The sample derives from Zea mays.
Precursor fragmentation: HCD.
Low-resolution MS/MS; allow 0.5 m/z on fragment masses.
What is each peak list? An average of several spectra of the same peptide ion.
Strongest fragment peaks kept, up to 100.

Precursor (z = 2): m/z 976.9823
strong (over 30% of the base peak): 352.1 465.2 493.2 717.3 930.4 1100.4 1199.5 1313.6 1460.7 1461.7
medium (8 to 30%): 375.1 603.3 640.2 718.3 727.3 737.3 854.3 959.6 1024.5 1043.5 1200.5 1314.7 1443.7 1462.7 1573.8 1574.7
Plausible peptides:
1. ANGHIFNVGNPDNEVTVR - 99%
PTMs: none
Molecular formula: C83H129N27O28
Explained intensity: 89%
Backbone bonds with an ion: 10 of 17
Order taken from the database: A1-H4, P11-D12, E14-V15, T16-R18
Peak assignments:
  352.1 a4
  375.1 y3
  465.2 a5
  493.2 b5
  603.3 y5
  640.2 b6
  717.3 y6
  718.3 y6 isotope
  737.3 b7-NH3
  1024.5 b10
  1043.5 y9
  1100.4 y10
  1199.5 y11
  1200.5 y11 isotope
  1313.6 y12
  1314.7 y12 isotope
  1460.7 y13
  1461.7 y13 isotope
  1573.8 y14
  1574.7 y14 isotope